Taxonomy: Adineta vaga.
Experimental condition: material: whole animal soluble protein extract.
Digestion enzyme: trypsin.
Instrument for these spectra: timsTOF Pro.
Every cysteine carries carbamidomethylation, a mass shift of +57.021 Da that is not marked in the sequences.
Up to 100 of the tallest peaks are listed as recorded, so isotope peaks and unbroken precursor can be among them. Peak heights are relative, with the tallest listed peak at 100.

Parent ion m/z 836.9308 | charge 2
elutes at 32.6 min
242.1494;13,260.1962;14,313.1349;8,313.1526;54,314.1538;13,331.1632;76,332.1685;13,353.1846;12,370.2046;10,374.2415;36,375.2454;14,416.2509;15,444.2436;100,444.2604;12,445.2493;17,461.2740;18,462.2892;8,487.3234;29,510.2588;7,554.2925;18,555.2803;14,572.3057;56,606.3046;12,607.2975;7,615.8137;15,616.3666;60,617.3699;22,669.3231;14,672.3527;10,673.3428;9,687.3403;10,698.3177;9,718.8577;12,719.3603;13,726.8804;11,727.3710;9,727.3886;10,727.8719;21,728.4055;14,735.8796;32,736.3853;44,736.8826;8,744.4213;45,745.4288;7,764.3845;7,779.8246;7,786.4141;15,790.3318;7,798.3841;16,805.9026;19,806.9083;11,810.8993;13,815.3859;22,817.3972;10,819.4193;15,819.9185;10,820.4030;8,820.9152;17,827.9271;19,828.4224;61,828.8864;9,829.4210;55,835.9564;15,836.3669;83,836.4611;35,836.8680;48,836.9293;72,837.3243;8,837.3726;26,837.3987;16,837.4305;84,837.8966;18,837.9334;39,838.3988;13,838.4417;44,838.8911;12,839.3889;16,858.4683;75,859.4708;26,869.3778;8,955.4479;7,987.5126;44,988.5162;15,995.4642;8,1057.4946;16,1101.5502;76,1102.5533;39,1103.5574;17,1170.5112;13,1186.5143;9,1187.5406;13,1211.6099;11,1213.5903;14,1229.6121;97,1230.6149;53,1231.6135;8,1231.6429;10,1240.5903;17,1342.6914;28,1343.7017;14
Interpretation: TTQIQNENQELNIK
Match probability: 0.99
Formula: C69H117N21O27
Theoretical neutral mass: 1671.8428 Da
Error: +2.6 ppm
Matched intensity: 61%
Bond coverage: 12 of 13
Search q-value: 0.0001
Precursor neutral mass: 1671.847 Da
Peak annotations: 444.24 is b4, 1229.61 is y10, 1101.55 is y9, 331.16 is b3, 858.47 is y7, 836.93 is parent(2+), 828.42 is parent-17(2+), 616.37 is y5, 572.31 is b5, 313.15 is b3-18, 1230.61 is y10 iso1, 744.42 is y6, 736.39 is y12(2+) iso1, 987.51 is y8, 1102.55 is y9 iso1, 374.24 is y3, 735.88 is y12(2+), 487.32 is y4, 1342.69 is y11, 859.47 is y7 iso1, 617.37 is y5 iso1, 815.39 is b7, 827.93 is parent-18(2+), 554.29 is b5-18, 445.25 is b4 iso1, 1103.56 is y9 iso2, 1057.49 is b9, 786.41 is y13(2+), 416.25 is a4, 988.52 is y8 iso1, 669.32 is b6-17, 375.25 is y3 iso1, 555.28 is b5-17, 260.20 is y2, 1343.70 is y11 iso1, 332.17 is b3 iso1, 242.15 is int. QI, 314.15 is b3-18 iso1, 606.30 is y10-18(2+), 726.88 is y12-18(2+), 1211.61 is y10-18, 727.39 is y12-18(2+) iso1, 727.37 is y12-17(2+), 1186.51 is b10, 736.88 is y12(2+) iso2, 1231.61 is y10 iso2, 745.43 is y6 iso1